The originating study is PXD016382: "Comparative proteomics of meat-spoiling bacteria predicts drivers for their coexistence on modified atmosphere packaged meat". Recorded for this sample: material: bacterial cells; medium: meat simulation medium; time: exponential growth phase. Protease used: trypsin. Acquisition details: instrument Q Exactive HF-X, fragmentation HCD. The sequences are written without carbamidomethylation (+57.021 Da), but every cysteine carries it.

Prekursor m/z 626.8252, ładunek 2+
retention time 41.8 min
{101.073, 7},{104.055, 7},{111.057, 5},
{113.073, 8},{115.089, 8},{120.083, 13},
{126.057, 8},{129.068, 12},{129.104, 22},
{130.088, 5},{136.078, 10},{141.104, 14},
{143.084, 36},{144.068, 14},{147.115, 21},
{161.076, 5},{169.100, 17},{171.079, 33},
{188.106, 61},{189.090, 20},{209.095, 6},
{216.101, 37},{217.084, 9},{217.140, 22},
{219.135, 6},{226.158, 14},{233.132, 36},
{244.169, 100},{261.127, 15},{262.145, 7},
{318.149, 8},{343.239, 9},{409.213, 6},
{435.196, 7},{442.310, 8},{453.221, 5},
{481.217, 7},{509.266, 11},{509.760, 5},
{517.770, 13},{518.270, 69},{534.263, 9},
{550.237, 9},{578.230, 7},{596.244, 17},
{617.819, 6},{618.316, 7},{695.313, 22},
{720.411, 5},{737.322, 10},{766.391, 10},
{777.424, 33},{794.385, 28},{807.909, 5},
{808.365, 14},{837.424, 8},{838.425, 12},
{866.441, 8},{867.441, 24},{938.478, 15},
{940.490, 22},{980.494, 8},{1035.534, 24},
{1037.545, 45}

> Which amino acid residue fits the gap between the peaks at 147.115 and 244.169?
The residue mass of proline (P) is 97.053, which matches the gap of 97.054.

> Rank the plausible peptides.
NTPYGYDVVPK
Estimated confidence: 0.99
Could also be: none

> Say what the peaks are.
- y1-H2O, 129.104
- y1-NH3, 130.088
- imm. Y, 136.078
- y1, 147.115
- a2, 188.106
- b2, 216.101
- y2-H2O, 226.158
- y2, 244.169
- internal PYG, 318.149
- y3, 343.239
- internal GYDV, 435.196
- y4, 442.310
- internal PYGY, 481.217
- internal PYGYD, 596.244
- precursor-H2O^2, 617.819
- precursor-NH3^2, 618.316
- internal PYGYDV, 695.313
- y7, 777.424
- y8, 940.490
- y9, 1037.545

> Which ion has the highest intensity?
The ion y2 accounts for m/z 244.169: the last 2 residues (PK), charge 1+.

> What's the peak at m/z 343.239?
That's y3 at m/z 343.239, in other words the last 3 residues (VPK), charge 1+.